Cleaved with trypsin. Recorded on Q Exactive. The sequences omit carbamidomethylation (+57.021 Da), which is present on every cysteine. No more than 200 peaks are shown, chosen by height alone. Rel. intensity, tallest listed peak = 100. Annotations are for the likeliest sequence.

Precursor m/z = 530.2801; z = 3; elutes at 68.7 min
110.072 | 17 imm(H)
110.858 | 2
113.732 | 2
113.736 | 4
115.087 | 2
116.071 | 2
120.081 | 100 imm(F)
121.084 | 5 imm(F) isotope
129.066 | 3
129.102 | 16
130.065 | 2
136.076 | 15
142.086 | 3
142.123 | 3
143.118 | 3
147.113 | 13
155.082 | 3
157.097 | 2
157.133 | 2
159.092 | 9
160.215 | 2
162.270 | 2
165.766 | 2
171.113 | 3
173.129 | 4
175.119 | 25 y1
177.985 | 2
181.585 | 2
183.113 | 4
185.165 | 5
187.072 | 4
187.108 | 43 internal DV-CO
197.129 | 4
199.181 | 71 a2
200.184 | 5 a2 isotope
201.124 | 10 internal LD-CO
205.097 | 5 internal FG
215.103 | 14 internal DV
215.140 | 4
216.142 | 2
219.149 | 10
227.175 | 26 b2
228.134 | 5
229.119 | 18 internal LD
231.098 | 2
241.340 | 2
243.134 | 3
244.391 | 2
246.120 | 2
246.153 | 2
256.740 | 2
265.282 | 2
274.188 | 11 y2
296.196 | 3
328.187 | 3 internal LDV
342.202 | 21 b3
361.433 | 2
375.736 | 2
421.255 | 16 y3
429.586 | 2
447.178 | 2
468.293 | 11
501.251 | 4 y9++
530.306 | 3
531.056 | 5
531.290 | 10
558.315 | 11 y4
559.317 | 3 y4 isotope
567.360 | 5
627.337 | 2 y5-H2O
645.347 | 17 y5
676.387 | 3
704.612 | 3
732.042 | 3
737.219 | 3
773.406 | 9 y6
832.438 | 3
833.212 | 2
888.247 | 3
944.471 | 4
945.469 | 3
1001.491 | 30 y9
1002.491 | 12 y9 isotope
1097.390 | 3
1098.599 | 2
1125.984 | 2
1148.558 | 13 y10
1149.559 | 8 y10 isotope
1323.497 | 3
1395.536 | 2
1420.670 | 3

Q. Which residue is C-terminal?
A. Arginine, written R.

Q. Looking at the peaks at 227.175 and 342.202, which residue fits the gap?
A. Peak-to-peak difference 115.027; matches aspartate (D), residue mass 115.027.

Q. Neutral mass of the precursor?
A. From (m/z − 1.00728) × 3 we get 1587.818 Da.

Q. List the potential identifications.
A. ILDVFGGNQSHFVR
Chance of being right: 0.99

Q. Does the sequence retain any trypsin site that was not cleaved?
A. The peptide contains none.

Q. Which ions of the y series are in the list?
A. y1, y2, y3, y4, y5, y6, y9 and y10.